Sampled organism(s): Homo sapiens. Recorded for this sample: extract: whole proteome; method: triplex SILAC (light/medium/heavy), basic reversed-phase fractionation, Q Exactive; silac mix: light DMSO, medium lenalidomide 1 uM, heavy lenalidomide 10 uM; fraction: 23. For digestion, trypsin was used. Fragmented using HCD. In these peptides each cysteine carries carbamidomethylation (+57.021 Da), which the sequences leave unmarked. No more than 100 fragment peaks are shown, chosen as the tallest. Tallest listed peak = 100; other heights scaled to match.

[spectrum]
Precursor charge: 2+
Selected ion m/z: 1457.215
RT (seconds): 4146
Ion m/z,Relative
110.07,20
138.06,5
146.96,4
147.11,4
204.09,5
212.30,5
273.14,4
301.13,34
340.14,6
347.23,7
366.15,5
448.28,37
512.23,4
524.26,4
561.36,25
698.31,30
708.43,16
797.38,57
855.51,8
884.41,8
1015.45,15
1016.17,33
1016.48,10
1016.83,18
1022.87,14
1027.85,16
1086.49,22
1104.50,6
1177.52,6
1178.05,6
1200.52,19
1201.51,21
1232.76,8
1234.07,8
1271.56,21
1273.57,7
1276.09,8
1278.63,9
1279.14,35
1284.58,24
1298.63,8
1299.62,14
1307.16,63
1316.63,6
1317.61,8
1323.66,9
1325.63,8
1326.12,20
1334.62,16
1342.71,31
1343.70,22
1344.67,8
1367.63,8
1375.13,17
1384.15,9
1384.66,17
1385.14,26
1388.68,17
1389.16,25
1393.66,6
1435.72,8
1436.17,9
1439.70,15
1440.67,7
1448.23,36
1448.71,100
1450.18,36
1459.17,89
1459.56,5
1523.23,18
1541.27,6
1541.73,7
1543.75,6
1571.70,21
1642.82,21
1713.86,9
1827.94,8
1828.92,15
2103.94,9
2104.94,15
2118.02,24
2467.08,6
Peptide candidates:
1. HYGPGWVSMANAGKDTNGSQFFITTVK (confidence 99%)
Elemental formula: C131H193N35O39S; Theoretical neutral mass: 2912.3916 Da; Matched intensity: 53%; From protein: Peptidyl-prolyl cis-trans isomerase B (PPIB, P23284); Protein positions: 132-158; Protein's organism: Homo sapiens; Neutral mass: 2912.415 Da; Order not fixed by the main ion series: P4-G5, G13-D15, T16-Q20
Fragment ions: 110.07 Imm-H | 147.11 y1 | 273.14 a2 | 301.13 b2 | 340.14 b3-H2O | 347.23 y3 | 448.28 y4 | 512.23 b5 | 561.36 y5 | 698.31 b6 | 708.43 y6 | 797.38 b7 | 855.51 y7 | 884.41 b8 | 1015.45 b9 | 1086.49 b10 | 1200.52 b11 | 1271.56 b12 | 1278.63 y24(2+) | 1298.63 y25-NH3(2+) | 1307.16 y25(2+) | 1325.63 b25-H2O(2+) | 1326.12 b25-NH3(2+) | 1334.62 b25(2+) | 1342.71 y12 | 1375.13 b26-H2O(2+) | 1384.15 b26(2+) | 1384.66 b26(2+) 13C | 1388.68 y26(2+) | 1439.70 y13-H2O | 1448.23 parent-H2O(2+) | 1448.71 parent-NH3(2+) | 1571.70 b15 | 1713.86 y16 | 1827.94 y17